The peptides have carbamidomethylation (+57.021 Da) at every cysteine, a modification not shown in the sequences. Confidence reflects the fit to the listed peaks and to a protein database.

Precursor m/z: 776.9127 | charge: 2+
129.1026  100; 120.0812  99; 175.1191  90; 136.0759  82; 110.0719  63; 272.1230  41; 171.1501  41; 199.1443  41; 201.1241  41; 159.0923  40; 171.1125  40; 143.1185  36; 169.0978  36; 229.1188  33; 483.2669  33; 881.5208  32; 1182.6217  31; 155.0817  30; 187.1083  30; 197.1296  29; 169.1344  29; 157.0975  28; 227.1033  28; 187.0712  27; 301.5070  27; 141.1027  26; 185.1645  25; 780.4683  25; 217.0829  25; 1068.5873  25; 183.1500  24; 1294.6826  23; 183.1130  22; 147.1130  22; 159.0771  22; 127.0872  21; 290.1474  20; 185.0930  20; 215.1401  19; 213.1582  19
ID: GVDVDWTALLGPGPR - secure, 99%
Modifications: none; Theoretical neutral mass: 1551.8045 Da; Cleavages seen: 7 of 14; Neutral mass: 1551.811 Da; Order taken from the database: G1-V2, D5-W6, A8-L10, G11-P14
Fragment assignments:
| m/z | ion |
|---|---|
| 129.10 | a2 |
| 157.10 | b2 |
| 159.09 | Imm-W |
| 175.12 | y1 |
| 272.12 | b3 |
| 483.27 | y5 |
| 780.47 | y8 |
| 881.52 | y9 |
| 1182.62 | y11 |

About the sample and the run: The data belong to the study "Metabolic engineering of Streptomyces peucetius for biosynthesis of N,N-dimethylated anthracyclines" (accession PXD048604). The sample under study is from Streptomyces peucetius subsp. caesius. Enzyme: trypsin. The instrument in this experiment was Q Exactive HF; ions were fragmented by HCD.